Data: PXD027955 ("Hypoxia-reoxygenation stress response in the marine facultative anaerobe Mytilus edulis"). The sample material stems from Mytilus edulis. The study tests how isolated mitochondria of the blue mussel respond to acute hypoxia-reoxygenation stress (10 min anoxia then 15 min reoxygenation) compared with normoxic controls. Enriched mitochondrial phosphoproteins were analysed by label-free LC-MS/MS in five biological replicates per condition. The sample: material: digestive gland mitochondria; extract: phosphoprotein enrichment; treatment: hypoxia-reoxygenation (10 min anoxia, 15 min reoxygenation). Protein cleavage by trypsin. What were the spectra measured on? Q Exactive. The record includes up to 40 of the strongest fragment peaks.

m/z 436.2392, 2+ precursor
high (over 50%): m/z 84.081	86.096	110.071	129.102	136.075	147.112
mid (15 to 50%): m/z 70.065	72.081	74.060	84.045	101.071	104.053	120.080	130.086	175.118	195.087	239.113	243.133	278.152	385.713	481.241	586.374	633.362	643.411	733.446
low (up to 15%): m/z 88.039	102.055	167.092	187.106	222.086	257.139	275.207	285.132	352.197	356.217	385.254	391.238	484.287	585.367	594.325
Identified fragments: 147.112 y1; 278.152 y2; 391.238 y3; 633.362 y5; 385.713 y6^2; 239.113 b2; 352.197 b3; 481.241 b4; 594.325 b5; 129.102 y1-H2O; 130.086 y1-NH3; 74.060 a1; 243.133 internal LE; 356.217 internal LEL; 84.045 immonium E-H2O; 84.081 immonium K-NH3; 86.096 immonium L/I; 102.055 immonium E; 104.053 immonium M; 110.071 immonium H
Rank 1: THLELMK
Estimated probability: 99%
Mods: none
Calculated monoisotopic mass: 870.4633 Da
Error: +0.6 ppm
Bond coverage: 6 of 6
Organism: Mytilus edulis
Measured neutral mass: 870.464 Da
Stretches of unproven order: none